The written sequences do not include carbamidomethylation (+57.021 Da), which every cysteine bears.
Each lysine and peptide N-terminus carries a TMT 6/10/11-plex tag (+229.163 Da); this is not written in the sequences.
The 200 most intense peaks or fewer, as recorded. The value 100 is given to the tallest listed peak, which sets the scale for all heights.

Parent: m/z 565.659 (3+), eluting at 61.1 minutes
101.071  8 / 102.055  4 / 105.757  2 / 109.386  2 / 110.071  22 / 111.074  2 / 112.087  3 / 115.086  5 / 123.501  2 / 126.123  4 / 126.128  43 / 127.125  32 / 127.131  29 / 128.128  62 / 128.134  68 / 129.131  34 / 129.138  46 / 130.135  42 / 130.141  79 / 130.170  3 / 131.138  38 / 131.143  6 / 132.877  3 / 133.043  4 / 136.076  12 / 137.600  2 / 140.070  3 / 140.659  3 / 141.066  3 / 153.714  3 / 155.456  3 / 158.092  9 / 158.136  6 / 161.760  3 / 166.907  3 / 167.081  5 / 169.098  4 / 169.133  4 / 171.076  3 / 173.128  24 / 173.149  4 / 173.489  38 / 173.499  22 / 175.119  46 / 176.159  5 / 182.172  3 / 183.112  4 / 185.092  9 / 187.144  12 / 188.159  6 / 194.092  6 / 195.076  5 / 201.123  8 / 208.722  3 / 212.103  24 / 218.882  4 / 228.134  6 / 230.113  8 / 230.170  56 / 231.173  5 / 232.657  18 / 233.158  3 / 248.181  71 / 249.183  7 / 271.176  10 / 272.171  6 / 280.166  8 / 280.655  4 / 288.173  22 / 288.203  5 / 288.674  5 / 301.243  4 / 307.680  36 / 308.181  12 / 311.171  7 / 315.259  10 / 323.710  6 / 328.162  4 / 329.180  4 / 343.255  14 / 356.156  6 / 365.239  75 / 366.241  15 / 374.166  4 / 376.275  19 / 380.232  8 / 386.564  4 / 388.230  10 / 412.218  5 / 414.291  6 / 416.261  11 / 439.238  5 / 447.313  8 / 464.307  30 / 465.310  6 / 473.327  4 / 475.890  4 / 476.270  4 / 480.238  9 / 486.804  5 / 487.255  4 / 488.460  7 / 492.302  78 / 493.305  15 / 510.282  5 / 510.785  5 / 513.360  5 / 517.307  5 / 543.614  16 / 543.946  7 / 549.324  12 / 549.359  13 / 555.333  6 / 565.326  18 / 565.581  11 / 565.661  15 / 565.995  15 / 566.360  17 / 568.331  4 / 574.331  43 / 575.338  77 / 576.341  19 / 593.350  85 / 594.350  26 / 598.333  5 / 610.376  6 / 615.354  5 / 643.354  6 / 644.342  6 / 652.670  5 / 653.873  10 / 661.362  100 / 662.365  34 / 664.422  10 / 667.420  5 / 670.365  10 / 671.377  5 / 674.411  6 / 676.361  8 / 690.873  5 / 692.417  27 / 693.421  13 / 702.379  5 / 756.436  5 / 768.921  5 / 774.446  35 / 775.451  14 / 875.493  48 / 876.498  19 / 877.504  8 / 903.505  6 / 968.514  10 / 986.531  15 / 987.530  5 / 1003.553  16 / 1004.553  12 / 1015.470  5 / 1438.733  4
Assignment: YVTVQTISGTGALR (99%)
Formula: C72[13C]4H128N19[15N]O23 | Theoretical neutral mass: 1693.9566 Da | Share of listed intensity explained: 68% | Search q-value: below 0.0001 | Measured neutral mass: 1693.955 Da
Peak assignments: 175.119 is y1; 288.203 is y2; 416.261 is y4; 517.307 is y5; 574.331 is y6; 661.362 is y7; 774.446 is y8; 875.493 is y9; 1003.553 is y10; 492.302 is b2; 593.350 is b3; 692.417 is b4; 158.092 is y1-NH3; 271.176 is y2-NH3; 643.354 is y7-H2O; 644.342 is y7-NH3; 756.436 is y8-H2O; 986.531 is y10-NH3; 575.338 is b3-H2O; 674.411 is b4-H2O; 903.505 is b6-H2O; 365.239 is a1; 464.307 is a2; 664.422 is a4; 565.661 is precursor^3; 173.128 is int. VT-CO; 183.112 is int. VT-H2O; 201.123 is int. VT; 212.103 is int. QT-H2O; 228.134 is int. VQ; 230.113 is int. QT; 311.171 is int. TVQ-H2O; 329.180 is int. TVQ; 101.071 is imm Q; 112.087 is imm R-NH3; 136.076 is imm Y; 230.170 is cleaved tag; 126.123 is reporter ion; 126.128 is reporter ion; 127.125 is reporter ion; 127.131 is reporter ion; 128.128 is reporter ion; 128.134 is reporter ion; 129.131 is reporter ion; 129.138 is reporter ion; 130.135 is reporter ion; 130.141 is reporter ion; 131.138 is reporter ion; 131.143 is reporter ion; 231.173 is cleaved tag isotope; 366.241 is a1 isotope; 465.310 is a2 isotope; 493.305 is b2 isotope; 565.995 is precursor^3 isotope; 576.341 is b3-H2O isotope; 594.350 is b3 isotope; 662.365 is y7 isotope; 693.421 is b4 isotope; 775.451 is y8 isotope; 876.498 is y9 isotope; 877.504 is y9 2nd isotope; 987.530 is y10-NH3 isotope; 1004.553 is y10 isotope

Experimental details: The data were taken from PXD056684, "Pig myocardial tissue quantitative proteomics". Taxon: Sus scrofa domesticus. The sample: strain: Large White; material: myocardial tissue. Digest: trypsin. Run on Orbitrap Fusion, fragmented with HCD.